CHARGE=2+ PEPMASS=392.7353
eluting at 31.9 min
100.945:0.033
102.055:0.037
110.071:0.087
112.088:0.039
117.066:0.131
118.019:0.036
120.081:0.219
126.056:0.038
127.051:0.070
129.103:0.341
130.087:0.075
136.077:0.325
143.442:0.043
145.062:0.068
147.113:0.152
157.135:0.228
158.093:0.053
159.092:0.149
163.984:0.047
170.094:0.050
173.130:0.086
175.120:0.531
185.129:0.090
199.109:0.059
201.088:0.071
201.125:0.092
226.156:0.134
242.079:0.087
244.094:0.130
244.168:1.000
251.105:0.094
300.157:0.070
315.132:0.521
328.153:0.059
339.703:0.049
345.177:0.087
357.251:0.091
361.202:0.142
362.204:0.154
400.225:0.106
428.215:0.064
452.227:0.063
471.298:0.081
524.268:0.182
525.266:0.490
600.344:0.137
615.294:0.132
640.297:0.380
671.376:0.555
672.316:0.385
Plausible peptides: {"IAENLPK": "almost certain"}
Chemical formula: C35H61N9O11; Theoretical neutral mass: 783.4491 Da; Intensity explained: 44%; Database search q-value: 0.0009; Species: Homo sapiens
Fragment ions: imm. E (102.06) | y1-H2O (129.10) | y1-NH3 (130.09) | y1 (147.11) | a2 (157.14) | b2 (185.13) | y2-H2O (226.16) | y2 (244.17) | int. AEN (315.13) | y3 (357.25) | b4 (428.22) | y4 (471.30) | b5-NH3 (524.27) | y5 (600.34) | y6 (671.38)

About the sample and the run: Taxon: Homo sapiens. Sample conditions: strain: RKO; material: cell lysate; health: colorectal cancer; treatment: vehicle (DMSO). For digestion, trypsin was used. The fragmentation method was HCD, and the measurements were made on Orbitrap Fusion Lumos.